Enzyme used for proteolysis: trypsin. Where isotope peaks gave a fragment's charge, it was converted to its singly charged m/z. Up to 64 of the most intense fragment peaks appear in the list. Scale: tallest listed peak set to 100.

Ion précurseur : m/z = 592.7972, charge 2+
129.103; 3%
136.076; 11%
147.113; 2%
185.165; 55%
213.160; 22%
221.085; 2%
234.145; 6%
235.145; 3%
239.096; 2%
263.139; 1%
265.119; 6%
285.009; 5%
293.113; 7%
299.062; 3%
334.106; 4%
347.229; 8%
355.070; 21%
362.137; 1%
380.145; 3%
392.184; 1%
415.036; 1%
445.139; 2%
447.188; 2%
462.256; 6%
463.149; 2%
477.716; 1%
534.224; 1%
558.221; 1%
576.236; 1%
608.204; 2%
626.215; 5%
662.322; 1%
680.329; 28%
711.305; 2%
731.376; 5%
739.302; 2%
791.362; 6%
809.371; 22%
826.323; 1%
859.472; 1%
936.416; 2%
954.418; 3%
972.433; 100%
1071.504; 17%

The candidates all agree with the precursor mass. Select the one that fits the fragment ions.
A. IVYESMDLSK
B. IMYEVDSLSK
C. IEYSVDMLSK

Answer: A

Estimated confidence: 0.99
Assigned peaks: 129.10 y1-18 | 136.08 imm(Y) | 147.11 y1 | 185.17 a2 | 213.16 b2 | 234.15 y2 | 235.15 int(VY-28) | 263.14 int(VY) | 265.12 int(YE-28) | 293.11 int(YE) | 334.11 int(SMD) | 347.23 y3 | 362.14 int(YES-18) | 380.15 int(YES) | 392.18 int(VYE) | 447.19 int(SMDL) | 462.26 y4 | 463.15 int(ESMD) | 477.72 y8-18(2+) | 662.32 y6-18 | 680.33 y6 | 791.36 y7-18 | 809.37 y7 | 954.42 y8-18 | 972.43 y8 | 1071.50 y9